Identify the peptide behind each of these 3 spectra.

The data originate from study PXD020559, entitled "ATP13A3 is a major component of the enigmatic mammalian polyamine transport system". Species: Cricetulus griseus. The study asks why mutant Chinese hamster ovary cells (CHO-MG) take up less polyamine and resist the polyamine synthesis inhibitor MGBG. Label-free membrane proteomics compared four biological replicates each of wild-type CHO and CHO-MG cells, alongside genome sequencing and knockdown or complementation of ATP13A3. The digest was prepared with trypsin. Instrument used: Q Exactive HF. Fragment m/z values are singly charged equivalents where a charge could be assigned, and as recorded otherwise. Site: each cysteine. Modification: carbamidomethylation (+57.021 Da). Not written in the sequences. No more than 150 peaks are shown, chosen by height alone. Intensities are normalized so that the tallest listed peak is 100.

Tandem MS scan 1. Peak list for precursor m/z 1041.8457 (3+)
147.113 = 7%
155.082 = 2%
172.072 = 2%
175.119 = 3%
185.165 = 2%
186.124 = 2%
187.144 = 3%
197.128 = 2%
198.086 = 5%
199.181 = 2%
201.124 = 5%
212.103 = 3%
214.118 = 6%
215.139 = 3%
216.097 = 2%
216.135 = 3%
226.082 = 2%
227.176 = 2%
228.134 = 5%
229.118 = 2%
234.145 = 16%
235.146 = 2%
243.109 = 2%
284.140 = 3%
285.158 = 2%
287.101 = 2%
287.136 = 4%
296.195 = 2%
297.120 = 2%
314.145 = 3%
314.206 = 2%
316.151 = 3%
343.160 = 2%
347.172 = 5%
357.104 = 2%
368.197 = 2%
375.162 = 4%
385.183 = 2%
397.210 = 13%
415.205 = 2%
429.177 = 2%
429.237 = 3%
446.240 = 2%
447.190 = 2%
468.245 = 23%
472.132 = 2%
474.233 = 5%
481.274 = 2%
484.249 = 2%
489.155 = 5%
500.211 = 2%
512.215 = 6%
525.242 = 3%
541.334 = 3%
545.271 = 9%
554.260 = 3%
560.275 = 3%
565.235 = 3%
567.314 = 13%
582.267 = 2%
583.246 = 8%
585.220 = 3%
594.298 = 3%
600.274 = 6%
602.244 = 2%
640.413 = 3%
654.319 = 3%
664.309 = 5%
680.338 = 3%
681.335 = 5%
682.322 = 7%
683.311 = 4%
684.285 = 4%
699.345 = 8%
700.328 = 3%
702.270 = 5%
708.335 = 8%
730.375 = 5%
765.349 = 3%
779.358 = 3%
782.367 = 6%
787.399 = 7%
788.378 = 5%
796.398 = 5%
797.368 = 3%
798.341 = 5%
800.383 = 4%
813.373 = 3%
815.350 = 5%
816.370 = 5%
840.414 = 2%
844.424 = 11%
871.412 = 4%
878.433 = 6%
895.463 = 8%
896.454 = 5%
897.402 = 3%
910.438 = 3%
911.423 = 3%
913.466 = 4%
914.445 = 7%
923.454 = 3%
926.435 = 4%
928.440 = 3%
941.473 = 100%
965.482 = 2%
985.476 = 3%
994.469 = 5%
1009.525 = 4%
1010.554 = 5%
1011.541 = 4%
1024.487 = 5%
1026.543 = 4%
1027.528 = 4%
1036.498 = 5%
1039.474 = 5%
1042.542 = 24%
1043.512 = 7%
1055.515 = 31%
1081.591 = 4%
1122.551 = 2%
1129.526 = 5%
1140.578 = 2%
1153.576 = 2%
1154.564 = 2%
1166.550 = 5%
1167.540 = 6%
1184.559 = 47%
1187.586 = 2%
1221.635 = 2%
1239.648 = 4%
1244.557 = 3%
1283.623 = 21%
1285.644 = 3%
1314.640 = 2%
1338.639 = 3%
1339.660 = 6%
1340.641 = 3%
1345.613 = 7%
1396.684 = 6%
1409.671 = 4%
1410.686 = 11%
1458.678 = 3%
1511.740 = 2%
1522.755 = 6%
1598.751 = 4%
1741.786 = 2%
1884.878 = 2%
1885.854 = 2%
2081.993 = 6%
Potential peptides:
  GSAAQNAVTIINVNGDSDLVENPGGYVAYSK, probability 0.99
Annotated peaks: y9 (941.473) | y11 (1184.559) | y10 (1055.515) | y4 (468.245) | y12 (1283.623) | y2 (234.145) | y5 (567.314) | y3 (397.210) | y27-NH3^2+ (1410.686) | y8 (844.424) | internal-PGGYVA (545.271) | b8 (699.345) | b10-H2O (895.463) | b7-NH3 (583.246) | b8-NH3 (682.322) | y7 (787.399) | y1 (147.113) | b9-H2O (782.367) | internal-NV (214.118) | b7 (600.274) | y11-NH3 (1167.540) | b6-NH3 (512.215) | internal-PGGYV (474.233) | b3-H2O (198.086) | internal-IN (228.134) | y11-H2O (1166.550) | b10-NH3 (896.454) | y6 (730.375) | internal-VT (201.124) | b8-H2O (681.335) | b10 (913.466) | y15 (1598.751) | b13 (1239.648) | b11 (1026.543) | b11-NH3 (1009.525) | b4 (287.136) | b9 (800.383) | internal-NP (212.103) | internal-SDL (316.151) | y2-H2O (216.135) | internal-TI (215.139) | internal-TI-CO (187.144) | y9-H2O (923.454) | internal-AQN (314.145) | internal-NV-CO (186.124) | b3 (216.097) | internal-II (227.176) | internal-DL (229.118) | b7-H2O (582.267) | internal-VTI (314.206) | y22-H2O^2+ (1153.576) | y14 (1511.740) | internal-NAV (285.158) | internal-QN (243.109) | internal-VTI-H2O (296.195) | internal-II-CO (199.181) | internal-AAQN (385.183) | y2 13C (235.146) | y18 (1884.878) | internal-PG (155.082) | internal-NG (172.072) | internal-TI-H2O (197.128) | internal-VEN (343.160) | internal-NGD (287.101)

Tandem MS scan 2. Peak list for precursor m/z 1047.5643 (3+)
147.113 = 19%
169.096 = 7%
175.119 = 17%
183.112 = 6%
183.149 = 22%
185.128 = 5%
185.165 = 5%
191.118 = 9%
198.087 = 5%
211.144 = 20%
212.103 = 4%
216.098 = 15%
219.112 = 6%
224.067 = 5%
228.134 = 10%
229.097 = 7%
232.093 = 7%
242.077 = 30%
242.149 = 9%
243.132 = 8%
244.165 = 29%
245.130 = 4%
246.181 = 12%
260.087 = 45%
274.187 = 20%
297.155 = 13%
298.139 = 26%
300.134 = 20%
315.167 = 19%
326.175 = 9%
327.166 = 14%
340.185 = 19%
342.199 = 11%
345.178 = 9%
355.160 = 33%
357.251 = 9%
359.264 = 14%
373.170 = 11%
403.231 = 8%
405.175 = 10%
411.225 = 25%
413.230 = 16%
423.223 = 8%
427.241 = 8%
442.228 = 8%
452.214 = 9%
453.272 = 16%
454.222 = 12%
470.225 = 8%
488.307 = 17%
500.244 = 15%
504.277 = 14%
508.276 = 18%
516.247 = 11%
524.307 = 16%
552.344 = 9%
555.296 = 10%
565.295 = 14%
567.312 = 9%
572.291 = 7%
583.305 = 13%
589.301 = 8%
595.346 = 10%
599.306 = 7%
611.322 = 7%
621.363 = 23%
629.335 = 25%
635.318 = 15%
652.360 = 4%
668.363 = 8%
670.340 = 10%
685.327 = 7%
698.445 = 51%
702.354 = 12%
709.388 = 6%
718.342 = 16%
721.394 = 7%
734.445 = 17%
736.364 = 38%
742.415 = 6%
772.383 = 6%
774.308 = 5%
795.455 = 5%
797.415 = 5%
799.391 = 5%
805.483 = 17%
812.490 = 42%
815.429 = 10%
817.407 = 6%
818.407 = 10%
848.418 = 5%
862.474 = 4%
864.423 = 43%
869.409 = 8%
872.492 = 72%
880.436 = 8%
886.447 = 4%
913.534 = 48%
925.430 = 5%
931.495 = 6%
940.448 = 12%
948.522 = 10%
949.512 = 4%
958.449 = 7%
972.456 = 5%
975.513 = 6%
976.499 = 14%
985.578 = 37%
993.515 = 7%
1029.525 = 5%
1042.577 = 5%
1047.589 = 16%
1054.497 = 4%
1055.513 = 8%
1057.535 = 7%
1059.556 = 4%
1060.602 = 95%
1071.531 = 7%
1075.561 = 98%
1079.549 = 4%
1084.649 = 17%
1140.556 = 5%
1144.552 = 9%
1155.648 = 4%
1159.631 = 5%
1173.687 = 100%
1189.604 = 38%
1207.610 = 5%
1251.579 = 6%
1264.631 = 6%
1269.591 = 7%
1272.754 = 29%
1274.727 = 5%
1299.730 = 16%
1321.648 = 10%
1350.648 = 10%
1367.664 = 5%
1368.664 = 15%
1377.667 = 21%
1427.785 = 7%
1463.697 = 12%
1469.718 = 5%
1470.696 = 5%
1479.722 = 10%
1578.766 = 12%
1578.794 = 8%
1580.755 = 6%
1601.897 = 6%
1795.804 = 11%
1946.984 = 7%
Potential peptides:
  INSVSSGLAEADLETILQSQVLPSSLMLPK, probability 0.90
Annotated peaks: y8 (872.492) | y9 (985.578) | y2 (244.165) | b3-NH3 (298.139) | b3 (315.167) | y1 (147.113) | y10 (1084.649) | y12 (1299.730) | b14-H2O (1368.664) | b3-H2O (297.155) | b2 (228.134) | b12 (1144.552) | y3 (357.251) | y13 (1427.785) | b15-NH3 (1470.696) | b15-H2O (1469.718) | b11 (1029.525)

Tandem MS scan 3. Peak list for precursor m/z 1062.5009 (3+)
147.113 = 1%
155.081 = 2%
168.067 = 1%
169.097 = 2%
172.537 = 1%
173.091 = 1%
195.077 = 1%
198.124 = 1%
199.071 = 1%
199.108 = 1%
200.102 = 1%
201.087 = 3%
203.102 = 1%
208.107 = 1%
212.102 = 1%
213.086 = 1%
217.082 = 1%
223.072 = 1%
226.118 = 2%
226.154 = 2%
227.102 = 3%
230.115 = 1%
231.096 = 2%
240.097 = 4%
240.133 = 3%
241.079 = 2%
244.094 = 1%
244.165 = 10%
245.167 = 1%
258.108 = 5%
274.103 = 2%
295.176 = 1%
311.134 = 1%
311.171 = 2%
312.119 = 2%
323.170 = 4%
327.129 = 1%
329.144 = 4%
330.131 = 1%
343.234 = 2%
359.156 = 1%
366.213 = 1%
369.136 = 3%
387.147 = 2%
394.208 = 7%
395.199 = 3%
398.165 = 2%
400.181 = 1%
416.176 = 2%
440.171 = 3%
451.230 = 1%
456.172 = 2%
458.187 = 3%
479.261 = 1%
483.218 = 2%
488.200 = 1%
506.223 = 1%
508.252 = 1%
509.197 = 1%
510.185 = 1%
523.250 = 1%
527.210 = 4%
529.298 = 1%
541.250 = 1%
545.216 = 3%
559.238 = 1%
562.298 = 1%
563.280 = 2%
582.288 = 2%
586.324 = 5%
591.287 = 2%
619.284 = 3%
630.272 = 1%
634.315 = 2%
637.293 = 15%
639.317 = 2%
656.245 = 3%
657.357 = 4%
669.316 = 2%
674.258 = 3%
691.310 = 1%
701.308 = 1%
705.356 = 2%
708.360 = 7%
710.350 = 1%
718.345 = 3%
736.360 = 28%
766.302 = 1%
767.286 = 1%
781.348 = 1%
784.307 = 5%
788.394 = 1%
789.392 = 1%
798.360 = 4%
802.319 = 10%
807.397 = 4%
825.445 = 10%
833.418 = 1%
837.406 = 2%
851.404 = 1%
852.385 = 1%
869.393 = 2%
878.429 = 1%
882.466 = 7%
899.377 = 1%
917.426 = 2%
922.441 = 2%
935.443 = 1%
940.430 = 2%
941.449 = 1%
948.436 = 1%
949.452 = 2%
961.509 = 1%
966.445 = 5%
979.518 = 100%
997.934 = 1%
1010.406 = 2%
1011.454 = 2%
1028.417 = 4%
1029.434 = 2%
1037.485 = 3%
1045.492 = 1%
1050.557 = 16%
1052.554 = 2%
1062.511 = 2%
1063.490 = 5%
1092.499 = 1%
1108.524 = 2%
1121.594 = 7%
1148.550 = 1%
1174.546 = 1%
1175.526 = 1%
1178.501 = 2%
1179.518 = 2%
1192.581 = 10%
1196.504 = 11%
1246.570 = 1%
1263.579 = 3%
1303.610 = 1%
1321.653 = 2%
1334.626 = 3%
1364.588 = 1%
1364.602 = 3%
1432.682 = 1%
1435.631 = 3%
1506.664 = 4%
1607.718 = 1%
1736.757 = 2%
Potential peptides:
  SEGAAEEQPEPAPAAATEQEAAAPGPAAGGEVPK, probability 0.99
Annotated peaks: y11 (979.518) | y12 (1050.557) | b12 (1196.504) | y9 (825.445) | y2 (244.165) | b8 (802.319) | y26^2+ (1192.581) | internal-PGPAA (394.208) | y13 (1121.594) | y10 (882.466) | internal-EQ (258.108) | b8-H2O (784.307) | y6 (586.324) | y7 (657.357) | b6-H2O (527.210) | internal-EQ-H2O (240.097) | internal-QEA (329.144) | b16 (1506.664) | internal-APGP (323.170) | b10 (1028.417) | b7-H2O (656.245) | b7 (674.258) | internal-APA (240.133) | internal-AEEQ (458.187) | internal-AE (201.087) | b15 (1435.631) | internal-PE (227.102) | b14 (1364.602) | b6 (545.216) | b18 (1736.757) | y2-H2O (226.154) | internal-EEQ (387.147) | internal-PA (169.097) | b12-H2O (1178.501) | b5-H2O (398.165) | internal-PEPAPA (563.280) | b3 (274.103) | internal-APAA (311.171) | internal-PAAGGE (483.218) | internal-PG (155.081) | y3 (343.234) | internal-TE (231.096) | internal-AEE-H2O (312.119) | b5 (416.176) | internal-QP (226.118) | b10-H2O (1010.406) | b9 (899.377) | internal-TEQ (359.156) | internal-AEE (330.131) | y11-H2O (961.509) | b4-H2O (327.129) | y5 (529.298) | internal-QEA-H2O (311.134) | y1 (147.113) | internal-PAPAAA (479.261) | y2 13C (245.167) | internal-TEQE (488.200) | internal-TE-H2O (213.086) | internal-PGPAAG (451.230) | internal-QEAA (400.181) | b2 (217.082) | b17 (1607.718) | internal-PE-CO (199.108) | internal-GAA (200.102) | internal-GGE (244.094) | internal-TE-CO (203.102) | internal-AT (173.091) | internal-EQ-CO (230.115) | b2-H2O (199.071) | internal-QP-CO (198.124)